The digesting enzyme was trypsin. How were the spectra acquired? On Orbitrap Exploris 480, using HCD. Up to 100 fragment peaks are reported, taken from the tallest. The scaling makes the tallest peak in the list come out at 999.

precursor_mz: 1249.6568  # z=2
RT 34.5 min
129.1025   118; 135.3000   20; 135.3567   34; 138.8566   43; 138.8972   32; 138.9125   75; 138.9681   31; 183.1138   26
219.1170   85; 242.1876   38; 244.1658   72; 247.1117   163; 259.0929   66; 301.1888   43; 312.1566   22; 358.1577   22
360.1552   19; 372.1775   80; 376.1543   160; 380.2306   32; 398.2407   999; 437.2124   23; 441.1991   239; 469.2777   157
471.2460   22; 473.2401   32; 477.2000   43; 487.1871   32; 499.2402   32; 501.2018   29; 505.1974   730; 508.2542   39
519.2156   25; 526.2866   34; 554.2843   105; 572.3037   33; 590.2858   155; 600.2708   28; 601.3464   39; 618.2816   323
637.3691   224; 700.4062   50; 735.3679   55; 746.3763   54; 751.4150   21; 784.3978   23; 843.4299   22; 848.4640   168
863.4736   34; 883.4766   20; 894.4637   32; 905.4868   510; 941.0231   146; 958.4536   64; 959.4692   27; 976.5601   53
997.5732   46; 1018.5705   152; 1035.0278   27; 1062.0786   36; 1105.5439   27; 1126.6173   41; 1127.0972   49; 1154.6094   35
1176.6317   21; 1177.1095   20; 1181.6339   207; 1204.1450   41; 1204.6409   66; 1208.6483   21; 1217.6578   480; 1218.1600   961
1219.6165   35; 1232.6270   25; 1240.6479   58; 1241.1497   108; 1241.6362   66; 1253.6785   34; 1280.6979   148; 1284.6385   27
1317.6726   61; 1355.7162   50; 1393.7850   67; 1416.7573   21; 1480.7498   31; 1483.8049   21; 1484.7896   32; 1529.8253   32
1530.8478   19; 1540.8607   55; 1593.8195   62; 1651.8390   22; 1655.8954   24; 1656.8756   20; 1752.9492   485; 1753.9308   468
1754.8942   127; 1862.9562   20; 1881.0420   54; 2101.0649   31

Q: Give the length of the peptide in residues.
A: Length: 23 residues.

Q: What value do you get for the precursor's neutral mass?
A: Using (m/z − 1.00728) × 2, the mass is 2497.299 Da.

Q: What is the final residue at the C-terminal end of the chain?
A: Lysine [K].

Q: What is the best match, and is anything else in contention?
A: M[Oxidation]VEEIKPDFIVYIGPNPAAPGPK (99%)

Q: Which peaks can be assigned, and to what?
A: y1-H2O 129.10, b2-CH4SO 183.11, a2 219.12, IK internal 242.19, y2 244.17, b2 247.11, EE internal 259.09, y3 301.19, b3-CH4SO 312.16, PDF internal 360.16, EEI internal 372.18, b3 376.15, y4-H2O 380.23, y4 398.24, b4-CH4SO 441.20, y5 469.28, VEEI internal 471.25, PDFI internal 473.24, a4 477.20, b4-H2O 487.19, b4 505.20, b5-CH4SO 554.28, a5 590.29, b5-H2O 600.27, b5 618.28, y7 637.37, PDFIVY internal 735.37, b6 746.38, y8 751.42, b7 843.43, y9 848.46, b8-CH4SO 894.46, y10 905.49, y18++ 941.02, b8 958.45, y19++ 997.57, y11 1018.57, y20++ 1062.08, b9 1105.54, y21++ 1126.62, b10-CH4SO 1154.61, y12 1181.63, parent-CH4SO++ 1217.66, parent-CH4SO++ 13C 1218.16, parent-H2O++ 1240.65, parent-NH3++ 1241.15, b11-CH4SO 1253.68, y13 1280.70, b11 1317.67, y14 1393.79, b12 1480.75, b13-CH4SO 1529.83, y15 1540.86, b13 1593.82, y16 1655.90, y17 1752.95, y18 1881.04, b19 2101.06

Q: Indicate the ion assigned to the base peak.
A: The peak at m/z 398.2407 is the ion y4, which here means the last 4 residues (PGPK), charge 1+.

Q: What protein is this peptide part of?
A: F420-dependent methylenetetrahydromethanopterin dehydrogenase (mtd, Q6M099, Methanococcus maripaludis), residues 55 to 77.